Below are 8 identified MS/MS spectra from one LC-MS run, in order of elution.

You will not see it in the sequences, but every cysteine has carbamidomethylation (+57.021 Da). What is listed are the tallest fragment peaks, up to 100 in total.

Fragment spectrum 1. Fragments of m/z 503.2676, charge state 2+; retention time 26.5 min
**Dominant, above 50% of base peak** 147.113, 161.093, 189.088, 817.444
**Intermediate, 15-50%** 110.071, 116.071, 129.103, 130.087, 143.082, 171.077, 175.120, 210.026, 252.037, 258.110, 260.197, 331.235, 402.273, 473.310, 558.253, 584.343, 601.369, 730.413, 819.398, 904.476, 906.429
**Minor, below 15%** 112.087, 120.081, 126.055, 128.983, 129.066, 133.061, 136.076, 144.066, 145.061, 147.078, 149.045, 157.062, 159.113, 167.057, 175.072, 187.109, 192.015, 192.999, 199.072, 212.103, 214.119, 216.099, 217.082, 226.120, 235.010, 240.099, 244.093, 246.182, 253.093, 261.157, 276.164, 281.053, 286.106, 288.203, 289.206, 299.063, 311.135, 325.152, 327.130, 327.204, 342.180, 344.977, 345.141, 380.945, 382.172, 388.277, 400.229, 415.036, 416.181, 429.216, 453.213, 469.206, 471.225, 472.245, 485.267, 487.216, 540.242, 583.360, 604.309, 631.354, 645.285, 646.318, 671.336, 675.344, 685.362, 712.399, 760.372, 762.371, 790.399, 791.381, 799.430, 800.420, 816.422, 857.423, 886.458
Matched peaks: 147.113 y1; 260.197 y2; 331.235 y3; 402.273 y4; 473.310 y5; 601.369 y6; 730.413 y7; 817.444 y8; 904.476 y9; 189.088 b2; 129.103 y1-H2O; 130.087 y1-NH3; 584.343 y6-NH3; 712.399 y7-H2O; 799.430 y8-H2O; 800.420 y8-NH3; 886.458 y9-H2O; 171.077 b2-H2O; 258.110 b3-H2O; 161.093 a2; 143.082 int. AA; 147.078 int. SS-CO; 157.062 int. SS-H2O; 175.072 int. SS; 199.072 int. SE-H2O; 214.119 int. AAA; 217.082 int. SE; 327.130 int. SEQ-H2O; 327.204 int. AAAI; 342.180 int. QAAA; 345.141 int. SEQ; 416.181 int. SEQA
Likeliest peptide: TSSEQAAAIK
Match confidence: fairly confident
Mods: none | Calculated monoisotopic mass: 1004.5138 Da | Precursor mass error: +6.8 ppm | Intensity explained: 57% | Bonds covered: 9 of 9

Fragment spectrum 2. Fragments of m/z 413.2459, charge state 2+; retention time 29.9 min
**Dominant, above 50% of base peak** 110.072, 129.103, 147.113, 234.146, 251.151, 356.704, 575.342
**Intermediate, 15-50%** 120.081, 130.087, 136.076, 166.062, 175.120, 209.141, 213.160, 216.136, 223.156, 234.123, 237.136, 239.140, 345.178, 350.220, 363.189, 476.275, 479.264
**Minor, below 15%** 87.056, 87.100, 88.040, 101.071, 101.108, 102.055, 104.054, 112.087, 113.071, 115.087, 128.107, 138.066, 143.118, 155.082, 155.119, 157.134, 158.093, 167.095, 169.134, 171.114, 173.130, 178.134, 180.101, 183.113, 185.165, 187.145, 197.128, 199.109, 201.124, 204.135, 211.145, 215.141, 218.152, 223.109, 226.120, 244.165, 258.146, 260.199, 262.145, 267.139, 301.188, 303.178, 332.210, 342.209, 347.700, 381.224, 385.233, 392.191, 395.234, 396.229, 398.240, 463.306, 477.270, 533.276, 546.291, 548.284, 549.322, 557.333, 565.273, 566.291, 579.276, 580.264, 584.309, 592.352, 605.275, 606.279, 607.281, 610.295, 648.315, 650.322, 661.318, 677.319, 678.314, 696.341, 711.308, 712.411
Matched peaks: 147.113 y1; 234.146 y2; 363.189 y3; 476.275 y4; 575.342 y5; 356.704 y6²⁺; 251.151 b2; 350.220 b3; 463.306 b4; 592.352 b5; 129.103 y1-H2O; 130.087 y1-NH3; 216.136 y2-H2O; 345.178 y3-H2O; 557.333 y5-H2O; 347.700 y6-H2O²⁺; 332.210 b3-H2O; 223.156 a2; 185.165 int. VI-CO; 209.141 int. HV-CO; 213.160 int. VI; 237.136 int. HV; 479.264 int. HVIE; 101.108 immonium K; 102.055 immonium E; 110.072 immonium H
Likeliest peptide: LHVIESK
Match confidence: confident
Mods: none | Calculated monoisotopic mass: 824.4756 Da | Precursor mass error: +2.0 ppm | Intensity explained: 60% | Bonds covered: 6 of 6

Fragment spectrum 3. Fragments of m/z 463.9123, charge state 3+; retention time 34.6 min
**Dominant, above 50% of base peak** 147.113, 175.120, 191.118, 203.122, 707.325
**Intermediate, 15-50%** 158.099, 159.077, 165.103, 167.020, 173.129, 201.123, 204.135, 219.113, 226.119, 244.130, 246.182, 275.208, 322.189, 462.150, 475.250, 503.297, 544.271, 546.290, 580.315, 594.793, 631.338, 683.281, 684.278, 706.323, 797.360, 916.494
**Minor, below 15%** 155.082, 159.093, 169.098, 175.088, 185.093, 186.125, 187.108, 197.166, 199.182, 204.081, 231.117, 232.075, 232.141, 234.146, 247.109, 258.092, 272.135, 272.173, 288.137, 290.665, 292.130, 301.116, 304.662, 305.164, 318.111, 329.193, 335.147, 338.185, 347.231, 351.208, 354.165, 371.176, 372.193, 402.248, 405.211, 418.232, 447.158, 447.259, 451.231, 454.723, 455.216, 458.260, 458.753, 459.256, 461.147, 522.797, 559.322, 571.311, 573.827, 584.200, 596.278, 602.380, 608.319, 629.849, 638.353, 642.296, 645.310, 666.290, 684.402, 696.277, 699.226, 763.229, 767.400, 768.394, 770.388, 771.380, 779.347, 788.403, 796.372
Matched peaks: 147.113 y1; 275.208 y2; 447.259 y4; 916.494 y8; 458.753 y8²⁺; 522.797 y9²⁺; 580.315 y10²⁺; 629.849 y11²⁺; 231.117 b2; 187.108 y3-NH3²⁺; 571.311 y10-H2O²⁺; 203.122 a2; 459.256 y8²⁺ M+1
Likeliest peptide: MVDKPCIVGDKK
Match confidence: confident
Mods: only the fixed ones | Calculated monoisotopic mass: 1388.7156 Da | Precursor mass error: -0.4 ppm | Intensity explained: 18% | Bonds covered: 7 of 11 | From protein: Laminin subunit alpha (A0A8R2LYW9) | Position in protein: 975-986
Probably co-isolated: AFCAGGDVK (2+, m/z 462.72): 219.113 b2; 246.182 y2; 418.232 y4; 475.250 y5; 546.290 y6; 706.323 y7

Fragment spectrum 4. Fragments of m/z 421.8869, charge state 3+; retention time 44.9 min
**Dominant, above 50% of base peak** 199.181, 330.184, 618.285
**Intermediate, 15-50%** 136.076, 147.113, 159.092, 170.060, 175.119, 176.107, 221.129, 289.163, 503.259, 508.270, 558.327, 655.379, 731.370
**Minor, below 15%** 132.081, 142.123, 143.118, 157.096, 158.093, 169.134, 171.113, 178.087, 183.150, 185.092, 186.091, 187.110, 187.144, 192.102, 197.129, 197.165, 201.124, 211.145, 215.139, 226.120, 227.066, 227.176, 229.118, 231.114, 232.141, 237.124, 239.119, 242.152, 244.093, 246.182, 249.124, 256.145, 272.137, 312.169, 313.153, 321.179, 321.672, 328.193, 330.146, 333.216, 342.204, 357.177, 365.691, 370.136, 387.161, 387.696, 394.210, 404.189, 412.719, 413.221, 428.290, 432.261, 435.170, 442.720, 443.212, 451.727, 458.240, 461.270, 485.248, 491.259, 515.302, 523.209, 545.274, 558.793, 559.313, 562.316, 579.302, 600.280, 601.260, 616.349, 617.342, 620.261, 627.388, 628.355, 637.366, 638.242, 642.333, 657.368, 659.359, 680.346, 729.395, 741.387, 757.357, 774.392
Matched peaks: 175.119 y1; 659.359 y6; 330.184 y6²⁺; 774.392 y7; 387.696 y7²⁺; 451.727 y8²⁺; 508.270 y9²⁺; 558.793 y10²⁺; 249.124 b2; 545.274 b10²⁺; 158.093 y1-NH3; 642.333 y6-NH3; 321.179 y6-H2O²⁺; 321.672 y6-NH3²⁺; 757.357 y7-NH3; 442.720 y8-H2O²⁺; 443.212 y8-NH3²⁺; 231.114 b2-H2O; 221.129 a2; 357.177 int. LQD; 485.248 int. PSSGR
Likeliest peptide: FTLQDPSSGRR
Match confidence: confident
Mods: none | Calculated monoisotopic mass: 1262.6367 Da | Precursor mass error: +1.7 ppm | Intensity explained: 26% | Bonds covered: 6 of 10 | From protein: Chromo domain-containing protein (101740470, U3U9V0) | Position in protein: 249-259

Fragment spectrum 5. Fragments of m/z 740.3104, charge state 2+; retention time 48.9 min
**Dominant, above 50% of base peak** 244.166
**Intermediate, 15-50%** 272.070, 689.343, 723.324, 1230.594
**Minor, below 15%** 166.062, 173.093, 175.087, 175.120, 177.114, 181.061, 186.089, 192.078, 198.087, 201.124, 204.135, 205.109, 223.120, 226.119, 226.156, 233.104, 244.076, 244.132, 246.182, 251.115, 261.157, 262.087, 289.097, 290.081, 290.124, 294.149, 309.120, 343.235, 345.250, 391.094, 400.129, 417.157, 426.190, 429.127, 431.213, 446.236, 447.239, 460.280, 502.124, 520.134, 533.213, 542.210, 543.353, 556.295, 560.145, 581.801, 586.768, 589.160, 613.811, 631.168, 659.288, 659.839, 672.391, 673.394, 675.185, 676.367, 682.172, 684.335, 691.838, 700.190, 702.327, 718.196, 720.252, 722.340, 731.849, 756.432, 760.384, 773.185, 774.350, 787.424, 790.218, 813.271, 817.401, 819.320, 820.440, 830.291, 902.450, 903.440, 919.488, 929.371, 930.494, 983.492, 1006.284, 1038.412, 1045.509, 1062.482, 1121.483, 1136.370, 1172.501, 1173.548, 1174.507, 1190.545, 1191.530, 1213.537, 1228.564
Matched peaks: 244.166 y2; 343.235 y3; 543.353 y5; 672.391 y6; 787.424 y7; 902.450 y8; 1062.482 y9; 1190.545 y10; 290.081 b2; 226.156 y2-H2O; 586.768 y10-H2O²⁺; 272.070 b2-H2O; 400.129 b3-H2O; 675.185 b5-H2O; 790.218 b6-H2O; 1006.284 b8-H2O; 262.087 a2; 391.094 int. CDD; 520.134 int. CDDE
Likeliest peptide: ECQCDDESLVPK
Match confidence: confident
Mods: only the fixed ones | Calculated monoisotopic mass: 1478.6017 Da | Precursor mass error: +3.0 ppm | Intensity explained: 35% | Bonds covered: 8 of 11 | From protein: Hemocytin (P98092) | Position in protein: 1361-1372

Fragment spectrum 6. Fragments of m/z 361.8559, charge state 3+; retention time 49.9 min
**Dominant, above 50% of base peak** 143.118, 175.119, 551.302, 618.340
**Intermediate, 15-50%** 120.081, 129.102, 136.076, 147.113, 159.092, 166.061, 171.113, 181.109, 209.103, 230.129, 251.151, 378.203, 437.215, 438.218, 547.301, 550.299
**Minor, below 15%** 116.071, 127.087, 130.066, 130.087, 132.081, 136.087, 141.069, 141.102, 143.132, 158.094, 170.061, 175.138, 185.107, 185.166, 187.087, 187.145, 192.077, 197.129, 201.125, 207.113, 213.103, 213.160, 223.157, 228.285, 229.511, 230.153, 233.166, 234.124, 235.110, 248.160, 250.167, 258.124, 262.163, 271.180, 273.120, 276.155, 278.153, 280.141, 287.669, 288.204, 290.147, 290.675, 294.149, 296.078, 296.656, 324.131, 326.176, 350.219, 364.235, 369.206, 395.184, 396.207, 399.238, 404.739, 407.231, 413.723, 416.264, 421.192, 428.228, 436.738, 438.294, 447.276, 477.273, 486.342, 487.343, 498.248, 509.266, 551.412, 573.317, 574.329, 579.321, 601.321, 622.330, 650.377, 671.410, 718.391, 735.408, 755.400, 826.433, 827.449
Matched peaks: 175.119 y1; 288.204 y2; 416.264 y3; 547.301 y4; 618.340 y5; 755.400 y6; 378.203 y6²⁺; 826.433 y7; 413.723 y7²⁺; 258.124 b2; 158.094 y1-NH3; 271.180 y2-NH3; 399.238 y3-NH3; 498.248 y8-NH3²⁺; 230.129 a2; 280.141 int. AHA; 395.184 int. WAH; 159.092 immonium W
Likeliest peptide: AWAHAMQLR
Match confidence: confident
Mods: none | Calculated monoisotopic mass: 1082.5444 Da | Precursor mass error: +1.4 ppm | Intensity explained: 27% | Bonds covered: 7 of 8 | From protein: Signal recognition particle subunit SRP68 (SRP68, Q0N2R7) | Position in protein: 110-118

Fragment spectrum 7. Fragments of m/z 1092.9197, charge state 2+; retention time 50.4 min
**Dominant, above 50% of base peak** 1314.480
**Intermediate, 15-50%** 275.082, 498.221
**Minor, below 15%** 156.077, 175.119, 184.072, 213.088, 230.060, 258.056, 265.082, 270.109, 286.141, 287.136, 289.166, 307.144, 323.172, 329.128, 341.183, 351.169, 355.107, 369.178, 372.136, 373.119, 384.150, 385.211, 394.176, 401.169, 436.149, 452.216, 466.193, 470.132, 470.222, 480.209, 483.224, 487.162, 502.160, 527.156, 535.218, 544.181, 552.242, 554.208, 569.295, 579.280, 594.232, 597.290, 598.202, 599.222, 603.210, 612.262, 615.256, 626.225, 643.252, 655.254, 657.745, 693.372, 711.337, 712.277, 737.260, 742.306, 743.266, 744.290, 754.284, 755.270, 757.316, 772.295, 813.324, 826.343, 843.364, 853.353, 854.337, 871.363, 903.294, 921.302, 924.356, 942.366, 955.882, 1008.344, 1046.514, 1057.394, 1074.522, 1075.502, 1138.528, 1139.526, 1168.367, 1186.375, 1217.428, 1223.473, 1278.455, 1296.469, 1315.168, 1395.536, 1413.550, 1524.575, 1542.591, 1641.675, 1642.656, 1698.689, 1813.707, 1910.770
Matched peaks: 307.144 y2; 394.176 y3; 554.208 y4; 655.254 y5; 712.277 y6; 813.324 y7; 942.366 y8; 1057.394 y9; 1217.428 y10; 1314.480 y11; 657.745 y11²⁺; 1413.550 y12; 1542.591 y13; 1698.689 y15; 1813.707 y16; 1910.770 y17; 955.882 y17²⁺; 275.082 b2; 372.136 b3; 487.162 b4; 544.181 b5; 643.252 b6; 772.295 b7; 871.363 b8; 924.356 y8-H2O; 1296.469 y11-H2O; 1395.536 y12-H2O; 1524.575 y13-H2O; 258.056 b2-NH3; 355.107 b3-NH3; 470.132 b4-NH3; 527.156 b5-NH3; 626.225 b6-NH3; 754.284 b7-H2O; 755.270 b7-NH3; 853.353 b8-H2O; 854.337 b8-NH3; 615.256 a6; 843.364 a8; 213.088 int. PD; 270.109 int. PDG; 286.141 int. GVE; 369.178 int. PDGV; 373.119 int. PCD; 384.150 int. NPDG; 385.211 int. GVEV; 401.169 int. DGVE; 498.221 int. PDGVE; 502.160 int. PCDE; 597.290 int. PDGVEV; 603.210 int. PCDET
Likeliest peptide: CNPDGVEVPCDETGTCSCK
Match confidence: confident
Mods: only the fixed ones | Calculated monoisotopic mass: 2183.8228 Da | Precursor mass error: +0.9 ppm | Intensity explained: 75% | Bonds covered: 16 of 18

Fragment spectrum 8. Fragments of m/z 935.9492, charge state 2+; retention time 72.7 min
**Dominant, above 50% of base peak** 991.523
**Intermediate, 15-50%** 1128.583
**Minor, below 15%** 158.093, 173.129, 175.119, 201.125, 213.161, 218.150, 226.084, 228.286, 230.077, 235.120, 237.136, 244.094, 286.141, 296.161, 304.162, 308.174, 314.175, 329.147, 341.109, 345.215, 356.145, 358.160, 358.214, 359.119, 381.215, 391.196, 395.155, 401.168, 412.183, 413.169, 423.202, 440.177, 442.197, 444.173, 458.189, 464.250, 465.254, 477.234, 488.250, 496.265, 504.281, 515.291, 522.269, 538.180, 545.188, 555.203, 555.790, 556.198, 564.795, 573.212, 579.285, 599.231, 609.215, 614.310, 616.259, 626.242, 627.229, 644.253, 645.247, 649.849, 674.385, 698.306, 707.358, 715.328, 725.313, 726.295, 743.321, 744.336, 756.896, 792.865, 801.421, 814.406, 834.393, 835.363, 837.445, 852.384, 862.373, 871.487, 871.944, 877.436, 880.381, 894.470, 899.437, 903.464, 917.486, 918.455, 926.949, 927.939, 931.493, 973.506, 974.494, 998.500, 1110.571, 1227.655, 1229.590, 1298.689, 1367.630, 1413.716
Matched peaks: 175.119 y1; 304.162 y2; 391.196 y3; 504.281 y4; 674.385 y6; 837.445 y7; 894.470 y8; 991.523 y9; 496.265 y9²⁺; 1128.583 y10; 564.795 y10²⁺; 1227.655 y11; 1298.689 y12; 649.849 y12²⁺; 1413.716 y13; 707.358 y13²⁺; 756.896 y14²⁺; 814.406 y15²⁺; 244.094 b2; 359.119 b3; 458.189 b4; 573.212 b5; 644.253 b6; 743.321 b7; 880.381 b8; 1367.630 b13; 158.093 y1-NH3; 877.436 y8-NH3; 973.506 y9-H2O; 974.494 y9-NH3; 1110.571 y10-H2O; 555.790 y10-H2O²⁺; 226.084 b2-H2O; 341.109 b3-H2O; 440.177 b4-H2O; 555.203 b5-H2O; 626.242 b6-H2O; 627.229 b6-NH3; 725.313 b7-H2O; 726.295 b7-NH3; 862.373 b8-H2O; 616.259 a6; 715.328 a7; 852.384 a8; 926.949 precursor-H2O²⁺; 173.129 int. LS-CO; 201.125 int. LS; 230.077 int. ND; 235.120 int. HP; 237.136 int. VH; 286.141 int. VDA; 308.174 int. AVH; 329.147 int. NDV; 401.168 int. DVDA; 423.202 int. DAVH; 444.173 int. NDVD; 488.250 int. PGYGL
Likeliest peptide: ENDVDAVHPGYGLLSER
Match confidence: confident
Mods: none | Calculated monoisotopic mass: 1869.8857 Da | Precursor mass error: -1.0 ppm | Intensity explained: 79% | Bonds covered: 14 of 16

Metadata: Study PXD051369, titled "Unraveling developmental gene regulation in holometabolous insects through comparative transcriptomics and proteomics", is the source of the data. Material from Bombyx mori was analysed. Conditions of this sample: material: whole animal; time: pupa, day 3 post-pupation; stage: pupa. The proteins were cleaved with trypsin. The mass spectrometer used was Orbitrap Exploris 480, with HCD as the fragmentation method.